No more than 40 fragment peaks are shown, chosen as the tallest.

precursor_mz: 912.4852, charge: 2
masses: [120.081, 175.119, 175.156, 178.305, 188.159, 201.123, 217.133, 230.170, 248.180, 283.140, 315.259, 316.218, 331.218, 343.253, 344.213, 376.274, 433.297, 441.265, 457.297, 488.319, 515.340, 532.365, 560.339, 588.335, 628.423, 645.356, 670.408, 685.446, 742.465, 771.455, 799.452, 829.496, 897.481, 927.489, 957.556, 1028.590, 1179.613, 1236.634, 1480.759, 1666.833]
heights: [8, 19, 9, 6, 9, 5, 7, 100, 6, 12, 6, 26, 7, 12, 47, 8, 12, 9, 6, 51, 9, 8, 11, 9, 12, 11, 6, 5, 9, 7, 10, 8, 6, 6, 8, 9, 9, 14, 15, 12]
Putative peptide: (tmt)-NPFGPGQFFDLSIR, 99%
Modified residues: a TMT 6/10/11-plex tag on the N-terminus
Monoisotopic mass: 1822.9569 Da
Error: -0.6 ppm
Intensity explained: 65%
Fragment assignments: 175.119 [y_1 +R]; 488.319 [y_4 +LSI]; 897.481 [y_7 +FFD]; 1179.613 [y_10 +PGQ]; 1236.634 [y_11 +G]; 1480.759 [y_13 +PF]; 344.213 [b_1 +(tmt)-N]; 441.265 [b_2 +P]; 588.335 [b_3 +F]; 645.356 [b_4 +G]; 927.489 [b_7 +PGQ]; 316.218 [a_1]; 560.339 [a_3]; 201.123 [internal LS]; 283.140 [internal PGQ]; 120.081 [immonium F]; 230.170 [intact tag]

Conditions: The sample under study is from Mus musculus. Sample conditions: material: jejunal tissue. Digestion protease: trypsin. The peptide ions were fragmented by HCD; the mass spectrometer was Orbitrap Fusion Lumos.